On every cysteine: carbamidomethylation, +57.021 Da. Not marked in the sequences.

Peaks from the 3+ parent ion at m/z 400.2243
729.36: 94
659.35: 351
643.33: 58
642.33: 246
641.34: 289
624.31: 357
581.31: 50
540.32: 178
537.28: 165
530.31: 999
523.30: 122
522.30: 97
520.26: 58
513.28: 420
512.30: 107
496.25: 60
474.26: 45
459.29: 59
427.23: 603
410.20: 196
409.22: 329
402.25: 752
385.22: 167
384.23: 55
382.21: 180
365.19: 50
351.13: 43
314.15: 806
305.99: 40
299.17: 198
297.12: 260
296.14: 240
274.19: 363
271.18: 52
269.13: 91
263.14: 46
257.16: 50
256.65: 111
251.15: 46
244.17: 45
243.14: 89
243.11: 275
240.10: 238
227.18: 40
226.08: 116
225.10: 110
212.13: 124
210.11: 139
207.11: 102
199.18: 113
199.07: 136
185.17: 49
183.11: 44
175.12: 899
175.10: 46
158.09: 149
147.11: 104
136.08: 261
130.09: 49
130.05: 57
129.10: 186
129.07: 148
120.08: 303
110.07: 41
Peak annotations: 175.12 y1 +R; 274.19 y2 +V; 402.25 y3 +Q; 530.31 y4 +Q; 659.35 y5 +E; 243.11 b2 +QN; 314.15 b3 +A; 427.23 b4 +L; 540.32 b5 +L; 158.09 y1-NH3; 257.16 y2-NH3; 384.23 y3-H2O; 385.22 y3-NH3; 512.30 y4-H2O; 513.28 y4-NH3; 641.34 y5-H2O; 225.10 b2-H2O; 226.08 b2-NH3; 296.14 b3-H2O; 297.12 b3-NH3; 409.22 b4-H2O; 410.20 b4-NH3; 522.30 b5-H2O; 199.18 internal-LL-CO; 227.18 internal-LL; 243.14 internal-LE; 299.17 internal-NAL
Sequences that fit: {"QNALLEQQVR": "99%"}
Modifications: none
Molecular formula: C50H87N17O17
Theoretical neutral mass: 1197.6466 Da
Explained intensity: 67%
Bond coverage: 8 of 9
Source protein: Protein max (MAX, P61244)
Location: 91-100
Residues whose order the peaks leave open: Q1-N2

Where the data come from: The sample is from Homo sapiens. The protein sample was treated with trypsin for digestion. Fragmented using HCD.